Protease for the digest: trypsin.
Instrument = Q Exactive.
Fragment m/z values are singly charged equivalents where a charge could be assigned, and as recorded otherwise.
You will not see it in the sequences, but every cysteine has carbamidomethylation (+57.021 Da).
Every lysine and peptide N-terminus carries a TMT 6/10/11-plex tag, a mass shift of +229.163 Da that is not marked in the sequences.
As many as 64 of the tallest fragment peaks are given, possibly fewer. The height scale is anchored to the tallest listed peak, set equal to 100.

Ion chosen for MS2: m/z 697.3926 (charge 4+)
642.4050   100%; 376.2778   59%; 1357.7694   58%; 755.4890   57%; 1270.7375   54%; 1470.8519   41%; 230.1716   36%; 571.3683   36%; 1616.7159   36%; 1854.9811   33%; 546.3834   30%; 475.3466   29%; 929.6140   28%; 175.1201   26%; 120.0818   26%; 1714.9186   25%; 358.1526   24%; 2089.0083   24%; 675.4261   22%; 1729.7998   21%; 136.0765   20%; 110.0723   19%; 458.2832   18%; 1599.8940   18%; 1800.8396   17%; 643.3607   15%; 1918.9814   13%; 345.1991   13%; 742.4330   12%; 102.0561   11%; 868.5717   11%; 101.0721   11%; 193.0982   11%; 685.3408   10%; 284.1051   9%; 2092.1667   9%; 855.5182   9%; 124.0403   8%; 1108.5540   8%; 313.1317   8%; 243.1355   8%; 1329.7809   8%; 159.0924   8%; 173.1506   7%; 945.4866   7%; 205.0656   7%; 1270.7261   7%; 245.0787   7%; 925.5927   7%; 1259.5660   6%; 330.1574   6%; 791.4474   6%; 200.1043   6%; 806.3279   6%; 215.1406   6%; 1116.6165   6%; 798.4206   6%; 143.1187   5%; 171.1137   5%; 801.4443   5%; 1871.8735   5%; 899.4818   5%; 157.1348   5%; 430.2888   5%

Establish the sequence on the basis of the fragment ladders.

Converting the precursor at m/z 697.3926 (4+) to neutral mass gives 2785.541 Da.

y series (read from the C-terminus; start 19.018, water plus a proton):
y1 175.1201: +156.1023 = R
y? 929.6140: +754.4939 = an unassigned stretch
y? 1270.7261: +341.1121 = an unassigned stretch
y? 1357.7694: +87.0433 = S
y? 1470.8519: +113.0825 = L/I
y? 1599.8940: +129.0421 = E
y? 1714.9186: +115.0246 = D
y? 1918.9814: +204.0628 = a gap that may be G + M(+15.99) (this step gives no order)
MH+ - last y ion: 867.57 = an unassigned stretch

b-ion series, N-terminus onward, starting at 1.007 (a proton):
b1 345.1991: +344.1918 = D with the terminal +229.16
b2 458.2832: +113.0841 = L/I
b3 571.3683: +113.0851 = L/I
b4 642.4050: +71.0367 = A
b5 755.4890: +113.0840 = L/I
b6 868.5717: +113.0827 = L/I
b7 925.5927: +57.0210 = G

Joining the ladders at b 925.5927 and y 1714.9186: 147.04 = M(+15.99)

These singly charged ions give only part of the sequence: DLLALLGM[Oxidation]DELS[341.1121][754.4939]R. Mass does not tell L from I, so L stands for either.

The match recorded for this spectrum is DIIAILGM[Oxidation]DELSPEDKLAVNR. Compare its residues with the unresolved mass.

341.1121 Da is PED, whose residues add up to 341.122.
754.4939 Da is K[TMT6plex]LAVN, whose residues add up to 754.490.
Calculated mass 2785.530 Da; observed 2785.541 Da.

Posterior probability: 0.99
Marked peaks: 642.4050 b4, 1357.7694 y10, 755.4890 b5, 1470.8519 y11, 230.1716 tag ion, 571.3683 b3, 1854.9811 y15-64, 929.6140 y6, 175.1201 y1, 1714.9186 y13, 458.2832 b2, 1599.8940 y12, 1918.9814 y15, 345.1991 b1, 102.0561 imm(E), 868.5717 b6, 243.1355 internal-EL, 205.0656 internal-GM[Oxidation], 1270.7261 y9, 245.0787 internal-DE, 925.5927 b7, 791.4474 y12-18^2, 215.1406 internal-EL-28, 143.1187 internal-LG-28, 171.1137 internal-LG, 430.2888 a2